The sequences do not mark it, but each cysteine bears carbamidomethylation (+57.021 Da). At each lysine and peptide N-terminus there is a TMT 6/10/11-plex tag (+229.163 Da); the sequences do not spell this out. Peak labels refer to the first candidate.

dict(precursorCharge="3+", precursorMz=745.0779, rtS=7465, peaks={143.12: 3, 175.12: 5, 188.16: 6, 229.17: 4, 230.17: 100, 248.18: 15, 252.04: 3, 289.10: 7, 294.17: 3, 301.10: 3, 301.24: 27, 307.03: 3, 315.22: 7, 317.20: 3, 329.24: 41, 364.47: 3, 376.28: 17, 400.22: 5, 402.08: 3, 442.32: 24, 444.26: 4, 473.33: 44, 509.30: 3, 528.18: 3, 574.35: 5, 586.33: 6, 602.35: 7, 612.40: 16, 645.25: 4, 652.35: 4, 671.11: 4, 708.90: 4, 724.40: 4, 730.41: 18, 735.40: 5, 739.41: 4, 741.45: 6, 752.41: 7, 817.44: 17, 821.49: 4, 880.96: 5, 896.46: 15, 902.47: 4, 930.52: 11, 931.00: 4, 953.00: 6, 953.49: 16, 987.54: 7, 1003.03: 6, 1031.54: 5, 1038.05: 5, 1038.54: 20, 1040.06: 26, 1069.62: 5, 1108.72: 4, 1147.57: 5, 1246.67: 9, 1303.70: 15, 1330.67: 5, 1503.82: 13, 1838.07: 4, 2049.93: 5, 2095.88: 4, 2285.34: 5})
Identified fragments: y1 (376.28); y2 (473.33); y3^2 (315.22); y9 (1246.67); y10 (1303.70); y10^2 (652.35); y11^2 (708.90); y12 (1503.82); y12^2 (752.41); y14^2 (896.46); y15^2 (953.00); b1 (329.24); b2 (442.32); b3 (602.35); b4 (730.41); b5 (817.44); b6 (930.52); b7 (987.54); b8 (1147.57); b14^2 (880.96); y3-NH3 (612.40); y4-NH3 (741.45); y8-NH3 (1069.62); a1 (301.24); a3 (574.35); prec-NH3^3 (739.41); internal CQ (289.10); tag ion (230.17)
Interpretation: VLCQSLGCGTAVERPK (0.99)
Modified residues: only the fixed ones
Formula: C89[13C]8H167N25[15N]2O28S2
Calculated mass: 2232.2124 Da
Precursor mass error: -0.3 ppm
Explained intensity: 68%
Backbone bonds with an ion: 11 of 15
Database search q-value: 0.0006
Species: Homo sapiens
Observed mass: 2232.212 Da

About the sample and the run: The sample material stems from Homo sapiens. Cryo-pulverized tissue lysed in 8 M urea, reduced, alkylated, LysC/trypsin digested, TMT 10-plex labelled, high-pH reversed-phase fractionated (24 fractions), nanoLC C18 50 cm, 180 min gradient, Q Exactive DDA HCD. Experimental condition: material: lung tissue; clinical group: never-smoker lung adenocarcinoma without EGFR or ALK alteration; extract: tryptic peptides, high-pH reversed-phase fraction, global proteome; fraction: 15. Enzyme: trypsin. The fragmentation method was HCD, and the measurements were made on Q Exactive.